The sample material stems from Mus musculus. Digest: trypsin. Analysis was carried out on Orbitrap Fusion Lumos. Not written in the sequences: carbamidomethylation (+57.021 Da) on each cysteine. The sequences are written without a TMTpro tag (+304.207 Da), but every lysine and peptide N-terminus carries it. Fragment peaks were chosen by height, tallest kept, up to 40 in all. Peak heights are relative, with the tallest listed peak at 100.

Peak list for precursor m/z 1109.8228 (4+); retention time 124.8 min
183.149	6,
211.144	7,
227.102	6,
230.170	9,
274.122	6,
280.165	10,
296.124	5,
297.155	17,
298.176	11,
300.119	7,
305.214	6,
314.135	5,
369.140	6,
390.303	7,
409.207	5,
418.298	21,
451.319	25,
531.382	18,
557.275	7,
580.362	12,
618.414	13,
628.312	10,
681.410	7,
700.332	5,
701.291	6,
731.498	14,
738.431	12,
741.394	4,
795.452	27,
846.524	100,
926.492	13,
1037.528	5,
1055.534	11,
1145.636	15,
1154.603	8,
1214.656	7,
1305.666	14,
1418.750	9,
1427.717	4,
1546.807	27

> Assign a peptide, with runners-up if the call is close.
IISLDPSDCLQPLSMQALPAQPESLCIVEMGGTEK
P(correct): 99%

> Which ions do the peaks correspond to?
846.524 (b5), 1546.807 (b11), 795.452 (y5), 451.319 (y1), 418.298 (b1), 531.382 (b2), 297.155 (int. PAQ), 1145.636 (b8), 1305.666 (b9), 731.498 (b4), 926.492 (y6), 618.414 (b3), 580.362 (y2), 738.431 (y4), 1055.534 (y7), 298.176 (int. PLS), 628.312 (int. PLSMQA), 280.165 (int. PLS-H2O), 1418.750 (b10), 1154.603 (y8), 300.119 (int. DPS), 557.275 (int. PLSMQ), 211.144 (int. PL), 390.303 (a1), 681.410 (y3), 701.291 (int. PSDCLQ), 183.149 (int. PL-CO), 305.214 (intact tag), 274.122 (int. CL), 227.102 (int. PE), 700.332 (int. PESLCI), 296.124 (int. PES-H2O), 1037.528 (y7-H2O), 314.135 (int. PES), 1427.717 (y10)

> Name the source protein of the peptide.
Splicing factor 3B subunit 3 (Sf3b3, Q921M3), residues 616 to 650.

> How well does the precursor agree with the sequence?
From the calculated m/z, 1109.8234, an error of -0.5 ppm follows.

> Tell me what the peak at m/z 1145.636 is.
m/z 1145.636 represents b8, namely the first 8 residues (IISLDPSD), charge 1+.